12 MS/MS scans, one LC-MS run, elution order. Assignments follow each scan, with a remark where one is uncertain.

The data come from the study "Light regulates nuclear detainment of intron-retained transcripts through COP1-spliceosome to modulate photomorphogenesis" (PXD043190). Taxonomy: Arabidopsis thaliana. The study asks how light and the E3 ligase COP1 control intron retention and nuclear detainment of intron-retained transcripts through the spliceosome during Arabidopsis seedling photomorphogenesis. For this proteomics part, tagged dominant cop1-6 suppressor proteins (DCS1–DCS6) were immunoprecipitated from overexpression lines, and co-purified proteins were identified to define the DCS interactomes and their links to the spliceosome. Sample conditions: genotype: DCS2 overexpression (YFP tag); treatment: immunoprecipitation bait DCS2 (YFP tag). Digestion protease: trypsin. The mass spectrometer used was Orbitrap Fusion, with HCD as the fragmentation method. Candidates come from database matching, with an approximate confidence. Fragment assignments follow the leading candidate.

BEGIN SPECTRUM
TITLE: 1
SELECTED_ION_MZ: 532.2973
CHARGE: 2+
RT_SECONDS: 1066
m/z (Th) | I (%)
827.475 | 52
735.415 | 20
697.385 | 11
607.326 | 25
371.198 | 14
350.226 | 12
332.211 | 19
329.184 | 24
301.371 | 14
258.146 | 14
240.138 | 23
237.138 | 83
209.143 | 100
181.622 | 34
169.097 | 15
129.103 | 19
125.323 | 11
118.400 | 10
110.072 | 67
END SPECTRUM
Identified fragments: y4 at 329.184; y8 at 827.475; b2 at 237.138; b3 at 350.226; b5 at 607.326; b6 at 735.415; b3-H2O at 332.211; a2 at 209.143; internal-PA at 169.097; internal-PAA at 240.138; internal-EK at 258.146; internal-LQE at 371.198; imm H at 110.072
Sequences that fit:
  HVLQEKPAAA [0.75]

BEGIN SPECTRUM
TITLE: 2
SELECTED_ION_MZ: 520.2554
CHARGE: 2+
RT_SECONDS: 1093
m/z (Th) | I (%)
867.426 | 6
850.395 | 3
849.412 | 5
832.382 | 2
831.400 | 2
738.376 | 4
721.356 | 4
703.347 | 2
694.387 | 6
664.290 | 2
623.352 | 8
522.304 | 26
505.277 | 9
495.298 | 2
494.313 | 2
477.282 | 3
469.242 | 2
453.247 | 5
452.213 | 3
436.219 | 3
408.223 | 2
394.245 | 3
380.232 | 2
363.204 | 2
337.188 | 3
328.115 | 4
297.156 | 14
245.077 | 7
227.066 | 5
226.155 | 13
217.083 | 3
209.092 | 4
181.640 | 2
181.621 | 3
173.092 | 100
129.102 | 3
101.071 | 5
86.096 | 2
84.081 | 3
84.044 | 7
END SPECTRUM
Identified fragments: y2 at 173.092; y5 at 469.242; y7 at 694.387; b2 at 245.077; b8 at 867.426; y5-NH3 at 452.213; b2-H2O at 227.066; b3-H2O at 328.115; b7-H2O at 721.356; b8-H2O at 849.412; b8-NH3 at 850.395; a2 at 217.083; internal-PK at 226.155; internal-PAQ at 297.156; internal-PKPA at 394.245; internal-PKPAQ at 522.304; imm E-H2O at 84.044; imm K-NH3 at 84.081; imm Q at 101.071
Sequences that fit:
  EDTPKPAQPG [0.80]

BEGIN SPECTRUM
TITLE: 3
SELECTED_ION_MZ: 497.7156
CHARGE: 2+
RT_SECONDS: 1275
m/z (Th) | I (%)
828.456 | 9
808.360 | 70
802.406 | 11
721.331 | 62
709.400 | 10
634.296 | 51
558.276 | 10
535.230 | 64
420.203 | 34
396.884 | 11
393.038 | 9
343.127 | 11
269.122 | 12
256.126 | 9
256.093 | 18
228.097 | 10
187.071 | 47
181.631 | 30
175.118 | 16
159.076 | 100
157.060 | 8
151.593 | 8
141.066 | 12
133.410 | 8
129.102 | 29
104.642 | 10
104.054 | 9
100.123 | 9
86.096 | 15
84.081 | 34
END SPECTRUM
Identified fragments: y1 at 175.118; y3 at 420.203; y4 at 535.230; y5 at 634.296; y6 at 721.331; y7 at 808.360; b2 at 187.071; b3-H2O at 256.093; b4-H2O at 343.127; a2 at 159.076; imm M at 104.054
Sequences that fit:
  DASSVDNMR [0.99]
Modifications: none | Formula: C37H63N13O17S | Bond coverage: 6 of 8 | Residues the ladder does not order: D1-A2, N7-M8

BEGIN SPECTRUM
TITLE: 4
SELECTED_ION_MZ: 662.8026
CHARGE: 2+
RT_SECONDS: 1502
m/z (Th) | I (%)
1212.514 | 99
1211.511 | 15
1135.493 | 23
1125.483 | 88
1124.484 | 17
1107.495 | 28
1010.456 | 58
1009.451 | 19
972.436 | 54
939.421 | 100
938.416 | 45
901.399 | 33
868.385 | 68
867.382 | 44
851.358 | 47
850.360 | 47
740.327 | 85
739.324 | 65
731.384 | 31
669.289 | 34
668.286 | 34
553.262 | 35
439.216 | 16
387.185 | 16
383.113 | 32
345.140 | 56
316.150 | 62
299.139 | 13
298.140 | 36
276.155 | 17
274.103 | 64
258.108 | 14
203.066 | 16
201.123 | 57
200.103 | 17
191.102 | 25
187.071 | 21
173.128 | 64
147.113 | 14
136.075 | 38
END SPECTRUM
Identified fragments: y1 at 147.113; y2 at 276.155; y3 at 439.216; y4 at 553.262; y5 at 668.286; y6 at 739.324; y7 at 867.382; y8 at 938.416; y9 at 1009.451; y10 at 1124.484; y11 at 1211.511; b2 at 201.123; b3 at 316.150; b4 at 387.185; y7-NH3 at 850.360; b3-H2O at 298.140; b9-H2O at 868.385; a2 at 173.128; internal-DA at 187.071; internal-AQ at 200.103; internal-SD at 203.066; internal-DAA at 258.108; internal-SDA at 274.103; internal-SDAA at 345.140; imm Y at 136.075; y7-NH3 isotope at 851.358
Sequences that fit:
  ISDAAQADNYEK [0.99]
Modifications: none | Formula: C55H85N15O23 | Bond coverage: 11 of 11 | Residues the ladder does not order: none

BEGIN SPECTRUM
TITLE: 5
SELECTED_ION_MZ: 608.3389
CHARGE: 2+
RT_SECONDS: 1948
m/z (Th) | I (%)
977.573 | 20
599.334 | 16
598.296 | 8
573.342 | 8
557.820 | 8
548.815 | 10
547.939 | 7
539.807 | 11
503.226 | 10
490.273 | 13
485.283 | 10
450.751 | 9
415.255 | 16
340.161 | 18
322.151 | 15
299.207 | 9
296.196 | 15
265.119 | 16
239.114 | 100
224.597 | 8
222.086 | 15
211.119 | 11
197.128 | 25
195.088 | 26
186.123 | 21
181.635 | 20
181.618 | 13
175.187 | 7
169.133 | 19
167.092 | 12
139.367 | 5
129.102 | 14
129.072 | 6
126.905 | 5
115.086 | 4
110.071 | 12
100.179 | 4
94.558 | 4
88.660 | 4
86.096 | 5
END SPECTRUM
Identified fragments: y4 at 415.255; y9 at 977.573; y10++ at 557.820; b2 at 239.114; b3 at 340.161; b4 at 503.226; b10++ at 548.815; b3-H2O at 322.151; b5-H2O at 598.296; b9-H2O++ at 490.273; b10-H2O++ at 539.807; a2 at 211.119; p-H2O++ at 599.334; internal-PV-CO at 169.133; internal-GK at 186.123; internal-PV at 197.128; internal-TY at 265.119; internal-PVV at 296.196; internal-IGK at 299.207; imm L/I at 86.096; imm H at 110.071
Sequences that fit:
  THTYIGKPVVT [0.99]
Modifications: none | Formula: C56H90N14O16 | Bond coverage: 6 of 10 | Residues the ladder does not order: I5-K7, P8-V10

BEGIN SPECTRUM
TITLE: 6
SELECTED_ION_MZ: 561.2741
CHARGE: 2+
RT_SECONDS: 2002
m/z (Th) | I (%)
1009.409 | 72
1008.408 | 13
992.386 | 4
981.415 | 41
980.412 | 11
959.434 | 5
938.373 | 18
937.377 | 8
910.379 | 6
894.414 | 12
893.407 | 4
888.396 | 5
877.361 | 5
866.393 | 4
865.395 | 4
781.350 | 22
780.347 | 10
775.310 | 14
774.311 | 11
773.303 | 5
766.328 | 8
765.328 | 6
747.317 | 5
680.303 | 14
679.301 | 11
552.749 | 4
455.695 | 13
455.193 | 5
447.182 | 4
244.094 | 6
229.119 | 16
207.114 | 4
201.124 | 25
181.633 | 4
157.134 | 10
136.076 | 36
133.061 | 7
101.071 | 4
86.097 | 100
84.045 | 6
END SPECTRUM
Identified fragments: y7 at 679.301; y8 at 780.347; b2 at 229.119; a2 at 201.124; imm L/I at 86.097
Sequences that fit:
  DILTGGSDSTR [0.45]

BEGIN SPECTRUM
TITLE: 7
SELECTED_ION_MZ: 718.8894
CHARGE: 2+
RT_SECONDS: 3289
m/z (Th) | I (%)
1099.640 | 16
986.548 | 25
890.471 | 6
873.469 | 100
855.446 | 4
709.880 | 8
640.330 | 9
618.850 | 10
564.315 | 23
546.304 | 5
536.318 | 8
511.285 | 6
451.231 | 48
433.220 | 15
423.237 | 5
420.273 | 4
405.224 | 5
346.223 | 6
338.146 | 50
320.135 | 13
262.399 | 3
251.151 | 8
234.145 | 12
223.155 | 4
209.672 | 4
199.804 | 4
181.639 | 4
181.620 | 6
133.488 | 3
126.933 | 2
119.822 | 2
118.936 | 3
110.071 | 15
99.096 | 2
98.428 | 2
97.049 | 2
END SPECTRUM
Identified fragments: y2 at 234.145; y9 at 873.469; y10 at 986.548; y11 at 1099.640; y12++ at 618.850; b3 at 338.146; b4 at 451.231; b5 at 564.315; b9 at 890.471; b3-H2O at 320.135; b4-H2O at 433.220; b5-H2O at 546.304; a4 at 423.237; a5 at 536.318; p-H2O++ at 709.880; internal-HL-CO at 223.155; internal-HL at 251.151; internal-PAASLA at 511.285; imm H at 110.071
Sequences that fit:
  EAHLIPAASLAESK [0.90]
Modifications: none | Formula: C63H105N17O21 | Bond coverage: 6 of 13 | Residues the ladder does not order: E1-A2, P6-S9, L10-E12, S13-K14

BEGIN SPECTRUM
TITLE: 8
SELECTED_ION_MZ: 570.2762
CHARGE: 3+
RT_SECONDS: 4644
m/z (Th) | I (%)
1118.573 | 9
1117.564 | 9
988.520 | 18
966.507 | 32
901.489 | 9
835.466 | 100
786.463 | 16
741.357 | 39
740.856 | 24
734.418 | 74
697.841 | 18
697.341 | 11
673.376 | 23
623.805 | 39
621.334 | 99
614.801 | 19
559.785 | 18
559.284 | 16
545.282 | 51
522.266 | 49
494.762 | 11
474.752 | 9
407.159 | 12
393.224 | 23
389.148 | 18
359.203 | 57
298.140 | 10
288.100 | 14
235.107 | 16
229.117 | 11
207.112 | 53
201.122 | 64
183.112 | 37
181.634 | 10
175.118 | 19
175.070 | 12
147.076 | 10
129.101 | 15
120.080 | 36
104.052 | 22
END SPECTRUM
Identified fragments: y1 at 175.118; y3 at 359.203; y4 at 545.282; y5 at 673.376; y6 at 786.463; y7 at 901.489; y8 at 988.520; y8++ at 494.762; y9 at 1117.564; y9++ at 559.284; y10++ at 623.805; y11++ at 697.341; y12++ at 740.856; b2 at 229.117; y10-H2O++ at 614.801; b3-H2O at 298.140; a2 at 201.122; imm F at 120.080; y9++ isotope at 559.785; y11++ isotope at 697.841; y12++ isotope at 741.357; y9 isotope at 1118.573
Sequences that fit:
  EVSFEESDIKWPSR [0.99]
Modifications: none | Formula: C76H113N19O26 | Bond coverage: 11 of 13 | Residues the ladder does not order: E1-V2, P12-S13

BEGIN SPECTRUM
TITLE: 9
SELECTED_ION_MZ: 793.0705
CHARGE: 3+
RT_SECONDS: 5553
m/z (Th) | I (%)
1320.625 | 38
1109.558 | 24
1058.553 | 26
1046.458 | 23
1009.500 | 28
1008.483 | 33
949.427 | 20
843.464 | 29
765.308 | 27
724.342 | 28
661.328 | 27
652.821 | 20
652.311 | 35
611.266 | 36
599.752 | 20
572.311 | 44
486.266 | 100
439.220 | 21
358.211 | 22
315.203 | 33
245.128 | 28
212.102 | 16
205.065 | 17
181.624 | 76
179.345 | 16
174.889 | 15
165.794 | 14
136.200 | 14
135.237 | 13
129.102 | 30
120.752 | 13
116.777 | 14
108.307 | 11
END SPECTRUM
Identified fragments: y3 at 439.220; y5 at 611.266; y6 at 724.342; y9 at 1008.483; y10 at 1109.558; y12 at 1320.625; b5 at 486.266; b8 at 843.464; y1-H2O at 129.102; y12-NH3++ at 652.311; internal-PFL at 358.211
Sequences that fit:
  GSNKVPFLVDPNTGVQLGDYEK [0.90]
Modifications: none | Formula: C106H165N27O35 | Bond coverage: 8 of 21 | Residues the ladder does not order: G1-V5, P6-L8, V9-D10, P11-N12, G14-Q16, G18-D19, Y20-K22

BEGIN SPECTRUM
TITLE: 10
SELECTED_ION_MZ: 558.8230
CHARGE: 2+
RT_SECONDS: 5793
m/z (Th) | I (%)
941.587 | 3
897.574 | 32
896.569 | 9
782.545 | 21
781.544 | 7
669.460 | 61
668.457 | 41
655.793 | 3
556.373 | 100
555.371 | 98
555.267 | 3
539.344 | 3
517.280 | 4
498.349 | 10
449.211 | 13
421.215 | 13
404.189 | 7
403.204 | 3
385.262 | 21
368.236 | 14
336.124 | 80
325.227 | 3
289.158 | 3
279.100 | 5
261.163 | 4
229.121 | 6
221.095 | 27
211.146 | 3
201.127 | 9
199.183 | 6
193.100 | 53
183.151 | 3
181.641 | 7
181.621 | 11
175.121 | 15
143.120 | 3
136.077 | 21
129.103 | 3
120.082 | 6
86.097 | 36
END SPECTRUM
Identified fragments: y1 at 175.121; y3 at 385.262; y4 at 498.349; y5 at 555.371; y6 at 668.457; y7 at 781.544; y8 at 896.569; b2 at 221.095; b3 at 336.124; b4 at 449.211; y3-NH3 at 368.236; a2 at 193.100; a4 at 421.215; internal-LP-CO at 183.151; internal-DL-CO at 201.127; internal-LP at 211.146; internal-DL at 229.121; internal-YD at 279.100; imm L/I at 86.097; imm Y at 136.077
Sequences that fit:
  GYDLIGLPLR [0.99]
Modifications: none | Formula: C52H85N13O14 | Bond coverage: 7 of 9 | Residues the ladder does not order: G1-Y2, P8-L9

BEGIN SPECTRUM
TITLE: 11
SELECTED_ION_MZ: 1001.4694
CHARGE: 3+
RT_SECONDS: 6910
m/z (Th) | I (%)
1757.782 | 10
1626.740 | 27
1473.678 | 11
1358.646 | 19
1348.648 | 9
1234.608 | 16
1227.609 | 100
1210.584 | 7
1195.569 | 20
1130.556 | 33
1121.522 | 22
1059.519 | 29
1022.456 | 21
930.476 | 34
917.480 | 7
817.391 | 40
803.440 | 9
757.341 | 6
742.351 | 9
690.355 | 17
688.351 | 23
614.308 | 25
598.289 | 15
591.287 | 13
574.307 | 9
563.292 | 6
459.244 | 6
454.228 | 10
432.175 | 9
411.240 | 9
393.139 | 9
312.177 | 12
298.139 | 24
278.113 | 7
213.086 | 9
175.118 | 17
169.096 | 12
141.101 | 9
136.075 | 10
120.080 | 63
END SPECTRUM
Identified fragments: y1 at 175.118; y2 at 312.177; y4 at 574.307; y5 at 688.351; y6 at 817.391; y7 at 930.476; y8 at 1059.519; y9 at 1130.556; y10 at 1227.609; y10++ at 614.308; y10-NH3 at 1210.584; b15-H2O at 1757.782; internal-PA-CO at 141.101; internal-PA at 169.096; internal-PD at 213.086; internal-NY at 278.113; internal-PAE at 298.139; internal-PDIQ at 454.228; internal-PDIQH at 591.287; internal-PDIQHV at 690.355; imm F at 120.080; imm Y at 136.075
Sequences that fit:
  GLDFPDIQHVIN[Deamidated]YDM[Oxidation]PAEIENYVHR [0.35]
  GLDFPDIQH[Oxidation]VINYDMPAEIENYVHR with an M+1 precursor [0.20]
  GLDFP[Oxidation]DIQHVINYDMPAEIENYVHR with an M+1 precursor [0.15]
  GLDFPDIQ[Deamidated]HVINYDM[Oxidation]PAEIENYVHR [0.10]

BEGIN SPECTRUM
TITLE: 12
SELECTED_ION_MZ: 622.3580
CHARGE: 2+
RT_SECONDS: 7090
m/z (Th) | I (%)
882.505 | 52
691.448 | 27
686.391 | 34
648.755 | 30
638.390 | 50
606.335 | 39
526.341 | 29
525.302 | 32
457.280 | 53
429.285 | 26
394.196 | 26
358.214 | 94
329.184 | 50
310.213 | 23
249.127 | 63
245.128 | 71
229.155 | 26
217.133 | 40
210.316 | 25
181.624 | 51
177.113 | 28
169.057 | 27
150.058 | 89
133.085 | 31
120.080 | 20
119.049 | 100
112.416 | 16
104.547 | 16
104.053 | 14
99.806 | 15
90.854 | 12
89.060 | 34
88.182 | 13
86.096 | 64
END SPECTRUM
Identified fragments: y1 at 150.058; y2 at 249.127; y5 at 606.335; b4 at 329.184; b7 at 638.390; b9 at 882.505; internal-LPV at 310.213; internal-PFI at 358.214; internal-VPFI at 457.280; imm L/I at 86.096; imm M at 104.053; imm F at 120.080
Sequences that fit:
  IGSALPVPFIVM [0.90]
Modifications: none | Formula: C60H98N12O14S | Bond coverage: 5 of 11 | Residues the ladder does not order: I1-A4, L5-V7, P8-F9